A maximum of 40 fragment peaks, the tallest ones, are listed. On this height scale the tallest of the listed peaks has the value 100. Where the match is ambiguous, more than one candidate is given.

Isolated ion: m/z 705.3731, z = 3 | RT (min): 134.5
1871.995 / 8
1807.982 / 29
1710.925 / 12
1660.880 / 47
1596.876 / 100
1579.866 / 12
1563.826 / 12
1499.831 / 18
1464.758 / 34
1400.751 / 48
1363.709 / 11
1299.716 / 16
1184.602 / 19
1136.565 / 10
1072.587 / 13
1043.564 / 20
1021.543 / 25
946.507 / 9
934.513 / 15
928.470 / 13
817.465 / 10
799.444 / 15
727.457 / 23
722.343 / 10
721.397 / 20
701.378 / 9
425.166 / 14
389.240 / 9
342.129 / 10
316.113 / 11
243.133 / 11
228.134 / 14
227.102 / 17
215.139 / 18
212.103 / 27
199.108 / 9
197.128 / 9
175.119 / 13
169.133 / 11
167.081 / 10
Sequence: LEPNPVTNIFM[Oxidation]DSVRPIR
Estimated probability: 0.90
Other contenders: n/a
Precursor mass error: -0.7 ppm
Share of listed intensity explained: 48%
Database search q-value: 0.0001
Order taken from the database: L1-E2, P3-N4, N8-D12, S13-I17
Ion assignments: 175.119 y1, 727.457 y6, 1363.709 y11, 1464.758 y12, 1563.826 y13, 1660.880 y14, 243.133 b2, 1072.587 y9-CH4SO, 1299.716 y11-CH4SO, 1499.831 y13-CH4SO, 1596.876 y14-CH4SO, 1710.925 y15-CH4SO, 1807.982 y16-CH4SO, 215.139 a2

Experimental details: The biological material was derived from Schistosoma mansoni. Experimental condition: material: male posterior third (back end); time: adult, 45 days after mouse infection; sex: male. Enzymatic digestion was performed using trypsin.